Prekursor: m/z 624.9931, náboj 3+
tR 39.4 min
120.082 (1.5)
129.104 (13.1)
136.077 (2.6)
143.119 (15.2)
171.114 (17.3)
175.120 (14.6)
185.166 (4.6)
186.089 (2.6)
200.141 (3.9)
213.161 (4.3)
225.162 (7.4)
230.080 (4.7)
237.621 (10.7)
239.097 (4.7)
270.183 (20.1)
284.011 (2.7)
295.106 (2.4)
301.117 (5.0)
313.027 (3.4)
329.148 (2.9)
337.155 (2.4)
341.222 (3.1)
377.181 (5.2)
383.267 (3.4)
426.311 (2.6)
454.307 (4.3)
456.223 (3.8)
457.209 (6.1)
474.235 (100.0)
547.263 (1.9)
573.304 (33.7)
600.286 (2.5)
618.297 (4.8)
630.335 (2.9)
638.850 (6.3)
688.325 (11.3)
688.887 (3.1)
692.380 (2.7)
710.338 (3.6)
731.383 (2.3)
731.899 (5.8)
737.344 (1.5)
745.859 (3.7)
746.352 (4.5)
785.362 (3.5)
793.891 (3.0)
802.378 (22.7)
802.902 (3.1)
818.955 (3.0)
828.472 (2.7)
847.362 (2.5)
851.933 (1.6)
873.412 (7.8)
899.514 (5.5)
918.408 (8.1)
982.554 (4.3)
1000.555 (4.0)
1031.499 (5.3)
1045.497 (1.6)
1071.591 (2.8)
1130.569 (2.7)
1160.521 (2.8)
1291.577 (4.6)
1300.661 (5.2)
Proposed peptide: GLVIAKMDATANDVPSDR - 0.99
Mods: none
Species: Homo sapiens
Residues the ladder does not order: G1-L2, S16-D17
Matched peaks: 143.119 [a2] | 171.114 [b2] | 175.120 [y1] | 185.166 [int LV-CO] | 186.089 [int AN] | 200.141 [int AK] | 213.161 [int LV] | 230.080 [int ND] | 237.621 [y4(2+)] | 270.183 [b3] | 301.117 [int AND] | 329.148 [int NDV] | 377.181 [y3] | 383.267 [b4] | 426.311 [a5] | 454.307 [b5] | 456.223 [y4-H2O] | 457.209 [y4-NH3] | 474.235 [y4] | 573.304 [y5] | 688.325 [y6] | 710.338 [y13(2+)] | 737.344 [y14-NH3(2+)] | 745.859 [y14(2+)] | 793.891 [y15-NH3(2+)] | 802.378 [y7] | 828.472 [b8] | 851.933 [y16(2+)] | 873.412 [y8] | 899.514 [b9] | 982.554 [b10-H2O] | 1000.555 [b10] | 1045.497 [y10] | 1071.591 [b11] | 1160.521 [y11] | 1291.577 [y12] | 1300.661 [b13]

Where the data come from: Sample from Homo sapiens. Proteolytic enzyme: trypsin. The peptide ions were fragmented by HCD.